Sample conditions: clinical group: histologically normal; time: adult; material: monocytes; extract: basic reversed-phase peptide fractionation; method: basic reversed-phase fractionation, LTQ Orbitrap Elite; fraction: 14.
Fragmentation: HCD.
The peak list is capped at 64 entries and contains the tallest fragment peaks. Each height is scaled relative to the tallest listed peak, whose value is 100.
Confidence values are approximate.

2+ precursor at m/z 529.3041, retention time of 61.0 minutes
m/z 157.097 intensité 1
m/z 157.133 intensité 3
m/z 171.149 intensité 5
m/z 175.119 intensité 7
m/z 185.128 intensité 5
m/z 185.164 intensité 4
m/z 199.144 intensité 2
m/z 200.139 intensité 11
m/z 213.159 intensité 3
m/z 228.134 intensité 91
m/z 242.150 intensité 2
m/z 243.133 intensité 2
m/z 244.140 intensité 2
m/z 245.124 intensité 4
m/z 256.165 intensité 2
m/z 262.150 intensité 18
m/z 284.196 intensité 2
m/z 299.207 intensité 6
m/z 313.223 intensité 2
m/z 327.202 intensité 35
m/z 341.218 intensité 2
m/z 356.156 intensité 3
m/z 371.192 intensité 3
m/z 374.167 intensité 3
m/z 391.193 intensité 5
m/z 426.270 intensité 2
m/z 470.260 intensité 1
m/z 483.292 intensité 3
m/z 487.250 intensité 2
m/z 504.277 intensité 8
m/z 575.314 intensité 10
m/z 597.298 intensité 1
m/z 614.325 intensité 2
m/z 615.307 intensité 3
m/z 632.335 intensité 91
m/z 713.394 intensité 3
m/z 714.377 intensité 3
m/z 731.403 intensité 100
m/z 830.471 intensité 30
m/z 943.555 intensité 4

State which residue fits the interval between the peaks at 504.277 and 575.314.
Taking the difference yields 71.037, in agreement with alanine (A), residue mass 71.037.

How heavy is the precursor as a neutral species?
Result 1056.594 Da; calc: (m/z − 1.00728) × 2.

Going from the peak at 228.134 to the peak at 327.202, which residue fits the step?
The observed gap, 99.068, agrees with the residue mass of valine (V), 99.068.

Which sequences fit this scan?
1. [+43.0058]-ALVVGALESR (99%)

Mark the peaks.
[(175.119, "y1"), (262.150, "y2"), (391.193, "y3"), (504.277, "y4"), (575.314, "y5"), (632.335, "y6"), (731.403, "y7"), (830.471, "y8"), (943.555, "y9"), (228.134, "b2"), (327.202, "b3"), (426.270, "b4"), (483.292, "b5"), (244.140, "y2-H2O"), (245.124, "y2-NH3"), (374.167, "y3-NH3"), (487.250, "y4-NH3"), (614.325, "y6-H2O"), (615.307, "y6-NH3"), (713.394, "y7-H2O"), (714.377, "y7-NH3"), (200.139, "a2"), (299.207, "a3"), (157.097, "VG internal"), (157.133, "AL-CO internal"), (171.149, "VV-CO internal"), (185.128, "AL internal"), (185.164, "LV-CO internal"), (199.144, "VV internal"), (213.159, "LV internal"), (242.150, "GAL internal"), (243.133, "LE internal"), (256.165, "VVG internal"), (341.218, "VGAL internal"), (371.192, "GALE internal")]